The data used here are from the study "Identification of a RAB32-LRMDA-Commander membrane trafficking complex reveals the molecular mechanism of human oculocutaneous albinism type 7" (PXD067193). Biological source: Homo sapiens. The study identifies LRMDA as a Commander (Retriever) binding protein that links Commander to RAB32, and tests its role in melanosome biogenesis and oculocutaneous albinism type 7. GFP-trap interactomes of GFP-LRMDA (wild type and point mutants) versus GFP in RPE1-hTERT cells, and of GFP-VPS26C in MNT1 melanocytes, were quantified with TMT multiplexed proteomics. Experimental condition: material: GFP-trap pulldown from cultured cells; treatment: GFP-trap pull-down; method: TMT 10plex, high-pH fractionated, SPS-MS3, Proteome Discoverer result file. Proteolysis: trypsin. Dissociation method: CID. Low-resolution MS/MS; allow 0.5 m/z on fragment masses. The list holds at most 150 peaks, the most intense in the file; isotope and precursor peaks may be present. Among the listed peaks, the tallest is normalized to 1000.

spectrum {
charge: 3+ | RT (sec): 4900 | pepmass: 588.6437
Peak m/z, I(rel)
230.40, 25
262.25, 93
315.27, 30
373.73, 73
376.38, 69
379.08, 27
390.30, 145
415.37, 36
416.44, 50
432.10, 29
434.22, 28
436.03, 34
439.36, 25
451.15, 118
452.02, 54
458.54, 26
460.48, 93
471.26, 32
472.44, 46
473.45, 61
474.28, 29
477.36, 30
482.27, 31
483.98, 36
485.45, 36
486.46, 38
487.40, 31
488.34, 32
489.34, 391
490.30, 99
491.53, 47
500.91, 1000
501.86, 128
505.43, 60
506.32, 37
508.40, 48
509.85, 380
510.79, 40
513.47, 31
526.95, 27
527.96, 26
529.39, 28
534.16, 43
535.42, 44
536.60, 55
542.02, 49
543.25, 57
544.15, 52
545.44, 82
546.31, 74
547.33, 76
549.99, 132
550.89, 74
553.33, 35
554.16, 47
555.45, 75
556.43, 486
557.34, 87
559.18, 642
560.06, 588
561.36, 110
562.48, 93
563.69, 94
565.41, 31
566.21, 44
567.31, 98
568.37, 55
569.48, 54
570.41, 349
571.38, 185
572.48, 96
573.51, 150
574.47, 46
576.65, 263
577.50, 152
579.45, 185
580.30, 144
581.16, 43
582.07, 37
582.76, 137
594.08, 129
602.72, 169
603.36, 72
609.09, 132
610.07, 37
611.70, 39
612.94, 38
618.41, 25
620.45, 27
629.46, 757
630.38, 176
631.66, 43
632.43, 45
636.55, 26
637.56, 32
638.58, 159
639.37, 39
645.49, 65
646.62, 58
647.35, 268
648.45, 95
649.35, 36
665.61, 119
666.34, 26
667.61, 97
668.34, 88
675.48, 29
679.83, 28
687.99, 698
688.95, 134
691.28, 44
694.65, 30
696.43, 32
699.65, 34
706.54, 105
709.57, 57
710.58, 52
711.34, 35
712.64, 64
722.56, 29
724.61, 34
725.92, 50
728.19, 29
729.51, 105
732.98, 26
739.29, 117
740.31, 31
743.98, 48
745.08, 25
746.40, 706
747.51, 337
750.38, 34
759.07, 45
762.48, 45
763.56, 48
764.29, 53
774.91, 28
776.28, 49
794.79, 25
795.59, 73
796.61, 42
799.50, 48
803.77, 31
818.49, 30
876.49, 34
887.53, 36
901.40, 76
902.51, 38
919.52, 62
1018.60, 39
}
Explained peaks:
262.25  y2 +SR
390.30  y3 +Q
489.34  y4 +V
647.35  y6 +SA
746.40  y7 +V
818.49  b6
919.52  b7 +T
460.48  b7^2
1018.60  b8 +V
559.18  b9^2 +V
602.72  b10^2 +S
638.58  b11^2 +A
687.99  b12^2 +V
629.46  b11-H2O^2 or y6-H2O
729.51  b5-H2O or y7-NH3
582.76  precursor-H2O^3
490.30  y4+i
648.45  y6+i
747.51  y7+i
Candidate: (tmt)-MDSPSATVVSAVQSR [0.99]
PTMs: a TMT 6/10/11-plex tag on the N-terminus; Chemical formula: C70[13C]4H127N20[15N]O26S; Mass error: +0.4 ppm; Matched intensity: 33%; Species: Homo sapiens